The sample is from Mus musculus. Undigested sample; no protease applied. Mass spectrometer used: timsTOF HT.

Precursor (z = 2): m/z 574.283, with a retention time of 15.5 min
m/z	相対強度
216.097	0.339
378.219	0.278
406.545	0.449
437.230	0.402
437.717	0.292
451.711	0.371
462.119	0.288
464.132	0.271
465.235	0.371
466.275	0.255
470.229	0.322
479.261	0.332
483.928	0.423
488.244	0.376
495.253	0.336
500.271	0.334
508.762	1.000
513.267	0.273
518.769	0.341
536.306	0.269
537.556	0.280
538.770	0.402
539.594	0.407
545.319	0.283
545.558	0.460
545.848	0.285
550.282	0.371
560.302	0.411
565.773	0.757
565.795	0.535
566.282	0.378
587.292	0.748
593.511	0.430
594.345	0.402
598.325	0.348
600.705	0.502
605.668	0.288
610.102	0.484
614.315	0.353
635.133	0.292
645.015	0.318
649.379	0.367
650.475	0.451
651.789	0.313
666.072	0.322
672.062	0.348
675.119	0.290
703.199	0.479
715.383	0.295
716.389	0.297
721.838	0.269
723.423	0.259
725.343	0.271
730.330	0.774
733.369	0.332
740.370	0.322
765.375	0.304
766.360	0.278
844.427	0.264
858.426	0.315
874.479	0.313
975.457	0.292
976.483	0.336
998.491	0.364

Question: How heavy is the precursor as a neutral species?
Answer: 1146.551 Da = 2 × (m/z − 1.00728).

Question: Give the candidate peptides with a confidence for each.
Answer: ATMEKGFHLN
ID confidence: confident

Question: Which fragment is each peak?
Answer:
587.292,y(5)+
715.383,y(6)+
844.427,y(7)+
975.457,y(8)+
488.244,y(8)++
538.770,y(9)++
765.375,b(7)+
451.711,b(8)++
998.491,b(9)-NH3+
565.773,p-NH3++

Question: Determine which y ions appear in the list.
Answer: y5, y6, y7, y8 and y9.

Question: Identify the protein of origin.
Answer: E3 ubiquitin-protein ligase HECTD1 (Hectd1, Q69ZR2), residues 2609 to 2618.

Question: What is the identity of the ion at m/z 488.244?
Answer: m/z 488.244 is y(8)++: the last 8 residues (MEKGFHLN), charge 2+.